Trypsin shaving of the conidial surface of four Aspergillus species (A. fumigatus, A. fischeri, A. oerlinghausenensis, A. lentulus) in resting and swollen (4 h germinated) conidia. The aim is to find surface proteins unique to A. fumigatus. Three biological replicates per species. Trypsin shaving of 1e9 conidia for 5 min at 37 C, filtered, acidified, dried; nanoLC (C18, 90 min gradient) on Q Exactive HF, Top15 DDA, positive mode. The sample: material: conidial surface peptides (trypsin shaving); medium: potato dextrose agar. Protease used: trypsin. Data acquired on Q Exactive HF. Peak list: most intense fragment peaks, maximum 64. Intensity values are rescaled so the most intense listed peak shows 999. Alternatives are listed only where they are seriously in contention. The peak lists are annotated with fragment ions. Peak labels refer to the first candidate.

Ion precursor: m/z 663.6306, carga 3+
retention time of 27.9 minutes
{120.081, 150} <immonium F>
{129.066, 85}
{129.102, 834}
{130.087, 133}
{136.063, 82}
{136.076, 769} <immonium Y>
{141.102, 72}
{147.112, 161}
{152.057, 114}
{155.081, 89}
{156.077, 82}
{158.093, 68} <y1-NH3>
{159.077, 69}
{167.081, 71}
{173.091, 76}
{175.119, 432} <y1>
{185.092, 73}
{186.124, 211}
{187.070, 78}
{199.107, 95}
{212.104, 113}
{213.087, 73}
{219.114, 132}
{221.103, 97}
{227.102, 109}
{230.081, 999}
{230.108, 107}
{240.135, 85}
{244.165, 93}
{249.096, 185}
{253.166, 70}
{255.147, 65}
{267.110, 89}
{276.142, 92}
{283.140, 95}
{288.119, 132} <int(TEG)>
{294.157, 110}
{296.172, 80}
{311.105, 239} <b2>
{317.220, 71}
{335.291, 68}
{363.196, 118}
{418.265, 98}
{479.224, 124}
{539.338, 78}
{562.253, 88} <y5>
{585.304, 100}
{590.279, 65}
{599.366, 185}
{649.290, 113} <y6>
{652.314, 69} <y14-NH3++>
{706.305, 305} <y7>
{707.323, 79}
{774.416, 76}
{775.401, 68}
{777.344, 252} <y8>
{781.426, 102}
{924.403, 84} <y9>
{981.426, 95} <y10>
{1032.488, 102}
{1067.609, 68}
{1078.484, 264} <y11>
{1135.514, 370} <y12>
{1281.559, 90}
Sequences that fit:
#1 YM(ox)TEGAGKGPGFAGSGSQDR: very high
Formula: C82H125N25O31S | Explained intensity: 35% | Bond coverage: 10 of 19 | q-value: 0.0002 | Source protein: 1,3-beta-glucanosyltransferase (NFIA_033470, A1CYG1) | Residues whose order the peaks leave open: Y1-M2, T3-K8, G16-D19